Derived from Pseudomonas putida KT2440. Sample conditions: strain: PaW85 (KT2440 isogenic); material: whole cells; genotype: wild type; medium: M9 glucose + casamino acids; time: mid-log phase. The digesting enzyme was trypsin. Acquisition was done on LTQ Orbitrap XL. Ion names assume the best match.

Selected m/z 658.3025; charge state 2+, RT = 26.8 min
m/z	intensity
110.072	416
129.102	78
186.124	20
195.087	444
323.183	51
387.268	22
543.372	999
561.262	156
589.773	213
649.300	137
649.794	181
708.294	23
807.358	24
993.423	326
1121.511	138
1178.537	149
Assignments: 708.294 (y(5)) | 807.358 (y(6) +V) | 993.423 (y(8) +GE) | 1121.511 (y(9) +K) | 561.262 (y(9)²⁺) | 1178.537 (y(10) +G) | 589.773 (y(10)²⁺) | 195.087 (b(2) +HG) | 323.183 (b(3) +K) | 649.300 (p-H2O²⁺) | 649.794 (p-NH3²⁺) | 186.124 (internal-GK) | 110.072 (imm H)
Candidate: HGKGEVVC[Carbamidomethyl]C[Carbamidomethyl]NR, probability 0.99
Modifications: carbamidomethylation on C8 and carbamidomethylation on C9; Molecular formula: C51H86N20O17S2; Calculated monoisotopic mass: 1314.5921 Da; Intensity explained: 67%; Backbone bonds with an ion: 5 of 10; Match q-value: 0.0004; Observed mass: 1314.590 Da; Order taken from the database: G4-E5, V7-R11